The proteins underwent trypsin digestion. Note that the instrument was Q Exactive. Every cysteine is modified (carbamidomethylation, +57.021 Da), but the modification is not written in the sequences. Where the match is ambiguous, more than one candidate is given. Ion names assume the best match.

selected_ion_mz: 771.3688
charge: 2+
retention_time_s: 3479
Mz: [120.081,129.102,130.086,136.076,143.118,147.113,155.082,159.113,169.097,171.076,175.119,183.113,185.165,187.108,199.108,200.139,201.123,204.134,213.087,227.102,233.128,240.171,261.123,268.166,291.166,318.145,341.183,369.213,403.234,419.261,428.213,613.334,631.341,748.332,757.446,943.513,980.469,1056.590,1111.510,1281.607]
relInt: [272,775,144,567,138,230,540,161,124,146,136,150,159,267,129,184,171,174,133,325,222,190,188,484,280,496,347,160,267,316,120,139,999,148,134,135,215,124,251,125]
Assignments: y1 = 147.113 | y2 = 204.134 | y3 = 291.166 | y4 = 419.261 | y6 = 631.341 | y9 = 980.469 | y10 = 1111.510 | y12 = 1281.607 | b2 = 261.123 | b3 = 318.145 | y1-H2O = 129.102 | y1-NH3 = 130.086 | y2-NH3 = 187.108 | y6-H2O = 613.334 | a2 = 233.128 | internal-PG = 155.082 | internal-DP = 213.087 | internal-PGI = 268.166 | internal-PDK = 341.183 | internal-PDKS = 428.213 | immonium F = 120.081 | immonium Y = 136.076
Best candidate: YPGIMSFDPDKSGK (prob. 99%)
Modified residues: none
Intensity explained: 71%
Bonds covered: 9 of 13
Stretches of unproven order: Y1-P2, S6-D8, P9-D10